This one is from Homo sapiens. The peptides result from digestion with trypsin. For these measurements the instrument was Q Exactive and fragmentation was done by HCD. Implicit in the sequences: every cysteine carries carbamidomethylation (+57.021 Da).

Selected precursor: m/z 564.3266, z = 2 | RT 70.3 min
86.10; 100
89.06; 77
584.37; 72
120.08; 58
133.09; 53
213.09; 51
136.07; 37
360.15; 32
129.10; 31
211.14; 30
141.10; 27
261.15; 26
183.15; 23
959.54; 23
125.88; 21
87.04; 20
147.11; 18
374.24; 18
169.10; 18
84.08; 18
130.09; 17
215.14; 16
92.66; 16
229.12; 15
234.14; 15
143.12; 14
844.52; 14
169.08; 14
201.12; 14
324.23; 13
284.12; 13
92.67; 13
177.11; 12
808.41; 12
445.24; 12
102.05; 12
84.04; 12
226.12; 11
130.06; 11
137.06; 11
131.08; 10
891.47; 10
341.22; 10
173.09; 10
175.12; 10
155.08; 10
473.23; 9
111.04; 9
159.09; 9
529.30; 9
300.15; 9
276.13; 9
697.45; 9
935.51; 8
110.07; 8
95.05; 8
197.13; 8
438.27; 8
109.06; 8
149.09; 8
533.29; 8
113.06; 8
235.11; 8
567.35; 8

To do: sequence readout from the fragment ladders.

The precursor at m/z 564.3266, charge 2+, has a neutral mass of 1126.639 Da.

For the y series, read from the C-terminus and start from water plus a proton (19.018):
y1 147.11: +128.09 = K
y2 261.15: +114.04 = N
y3 374.24: +113.09 = L/I
y5 584.37: +210.13 = a mass that would fit L/I + P
y6 697.45: +113.08 = L/I
y7 844.52: +147.07 = F
y8 959.54: +115.02 = D
Intact peptide (MH+) less the final y ion: 168.11 = a mass that would fit A + P

Reading from the N-terminal end, the b series starts at a proton (1.007):
b2 169.10: +168.09 = a mass that would fit A + P
b3 284.12: +115.02 = D

What the steps support is <168.09>DFL<210.13>LNK; they leave the rest open. L = Leu or Ile.

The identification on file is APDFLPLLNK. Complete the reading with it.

AP weighs 168.090, for the gap of 168.09.
PL weighs 210.137, for the gap of 210.13.
Its calculated mass is 1126.639 Da, and the precursor gives 1126.639.

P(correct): 99%
Ion assignments:
- 84.08: immonium K-NH3
- 86.10: immonium L/I
- 120.08: immonium F
- 129.10: y1-H2O
- 130.09: y1-NH3
- 141.10: a2
- 147.11: y1
- 169.10: b2
- 261.15: y2
- 284.12: b3
- 324.23: int LPL
- 341.22: int LLN
- 360.15: int PDF
- 374.24: y3
- 438.27: int PLLN
- 473.23: int PDFL
- 567.35: y5-NH3
- 584.37: y5
- 697.45: y6
- 844.52: y7
- 959.54: y8